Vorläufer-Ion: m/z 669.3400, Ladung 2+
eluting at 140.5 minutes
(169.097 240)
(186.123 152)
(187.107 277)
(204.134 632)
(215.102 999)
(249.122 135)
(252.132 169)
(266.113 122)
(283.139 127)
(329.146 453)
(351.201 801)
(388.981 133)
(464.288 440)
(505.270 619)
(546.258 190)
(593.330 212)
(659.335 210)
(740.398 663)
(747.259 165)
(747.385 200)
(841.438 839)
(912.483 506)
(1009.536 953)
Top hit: VDNPATFELFGK
How sure: confident
Chemical formula: C62H92N14O19 | Precursor mass error: -0.6 ppm | Share of listed intensity explained: 91% | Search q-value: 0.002 | Order taken from the database: V1-D2, G11-K12
Ion assignments:
PA internal: 169.097
y2-H2O: 186.123
a2: 187.107
y2: 204.134
b2: 215.102
TF internal: 249.122
NPA internal: 283.139
b3: 329.146
y3: 351.201
y4: 464.288
y9²⁺: 505.270
PATFE internal: 546.258
y5: 593.330
PATFEL internal: 659.335
y6: 740.398
y7: 841.438
y8: 912.483
y9: 1009.536

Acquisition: The peptides result from digestion with trypsin. Spectrometer: Q Exactive.